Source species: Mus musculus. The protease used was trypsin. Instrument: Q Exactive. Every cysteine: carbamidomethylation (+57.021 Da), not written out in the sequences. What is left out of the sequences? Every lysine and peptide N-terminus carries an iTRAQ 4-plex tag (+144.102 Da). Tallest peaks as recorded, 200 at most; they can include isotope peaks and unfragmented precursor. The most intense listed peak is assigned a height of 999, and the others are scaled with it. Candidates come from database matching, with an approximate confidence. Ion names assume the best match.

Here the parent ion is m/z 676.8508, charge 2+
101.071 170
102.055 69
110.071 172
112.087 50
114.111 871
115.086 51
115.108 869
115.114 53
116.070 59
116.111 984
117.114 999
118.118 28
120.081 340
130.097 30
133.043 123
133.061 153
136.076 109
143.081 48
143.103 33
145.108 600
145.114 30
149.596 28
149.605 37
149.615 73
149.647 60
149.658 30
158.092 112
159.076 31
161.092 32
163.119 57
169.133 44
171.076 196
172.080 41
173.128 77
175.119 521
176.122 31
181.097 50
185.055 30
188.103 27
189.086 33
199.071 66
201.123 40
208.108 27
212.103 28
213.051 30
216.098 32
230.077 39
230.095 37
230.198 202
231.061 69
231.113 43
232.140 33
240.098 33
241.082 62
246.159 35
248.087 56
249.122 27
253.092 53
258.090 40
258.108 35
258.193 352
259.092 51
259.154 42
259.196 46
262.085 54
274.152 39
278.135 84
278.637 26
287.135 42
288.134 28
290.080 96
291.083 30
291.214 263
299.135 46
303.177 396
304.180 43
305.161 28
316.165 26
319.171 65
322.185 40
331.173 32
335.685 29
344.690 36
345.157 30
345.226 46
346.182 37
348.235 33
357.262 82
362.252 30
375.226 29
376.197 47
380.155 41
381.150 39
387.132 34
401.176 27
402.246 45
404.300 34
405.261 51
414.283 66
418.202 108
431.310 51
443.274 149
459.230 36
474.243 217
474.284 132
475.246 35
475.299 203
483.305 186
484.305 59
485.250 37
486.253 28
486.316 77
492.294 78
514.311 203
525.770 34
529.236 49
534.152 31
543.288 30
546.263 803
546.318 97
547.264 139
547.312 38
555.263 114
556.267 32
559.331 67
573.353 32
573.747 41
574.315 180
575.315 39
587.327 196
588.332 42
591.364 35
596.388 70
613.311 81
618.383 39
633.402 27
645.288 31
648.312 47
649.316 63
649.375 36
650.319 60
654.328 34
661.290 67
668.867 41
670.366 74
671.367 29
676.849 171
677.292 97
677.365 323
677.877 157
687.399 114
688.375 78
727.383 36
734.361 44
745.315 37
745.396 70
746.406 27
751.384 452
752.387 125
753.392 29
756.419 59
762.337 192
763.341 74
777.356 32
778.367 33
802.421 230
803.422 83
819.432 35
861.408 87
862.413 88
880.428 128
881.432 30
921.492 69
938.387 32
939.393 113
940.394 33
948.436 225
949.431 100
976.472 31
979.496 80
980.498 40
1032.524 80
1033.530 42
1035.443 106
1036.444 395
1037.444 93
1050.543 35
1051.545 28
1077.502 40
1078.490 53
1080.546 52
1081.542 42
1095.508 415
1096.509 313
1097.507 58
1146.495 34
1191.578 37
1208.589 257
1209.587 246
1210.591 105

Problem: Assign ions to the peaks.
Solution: y1 (175.12) | y5 (546.26) | y6 (661.29) | y7 (762.34) | y8 (861.41) | y9 (948.44) | y10 (1095.51) | b1 (258.19) | b2 (405.26) | b3 (492.29) | b4 (591.36) | y1-NH3 (158.09) | y2-NH3 (287.14) | y5-NH3 (529.24) | y7-NH3 (745.32) | y10-H2O (1077.50) | y10-NH3 (1078.49) | b3-H2O (474.28) | b4-H2O (573.35) | a1 (230.20) | parent²⁺ (676.85) | int(N[Deamidated]GG) (230.08) | Q immonium (101.07) | E immonium (102.06) | R-NH3 immonium (112.09) | F immonium (120.08) | intact tag (145.11) | tag reporter (114.11) | tag reporter (115.11) | tag reporter (115.11) | tag reporter (116.11) | tag reporter (117.11) | tag reporter+i (118.12) | y1+i (176.12) | b1+i (259.20) | y5+i (547.26) | y7+i (763.34) | y8+i (862.41) | y9+i (949.43) | y10+i (1096.51) | y10+2i (1097.51)

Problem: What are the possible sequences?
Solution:
1. IFSVTN[Deamidated]GGQER (almost certain, 99%)

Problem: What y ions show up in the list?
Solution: y1, y5, y6, y7, y8, y9 and y10.

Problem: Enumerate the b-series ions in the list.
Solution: b1, b2, b3 and b4.

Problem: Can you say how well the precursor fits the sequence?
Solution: The m/z should be 676.8500 in theory, so the error is +1.2 ppm.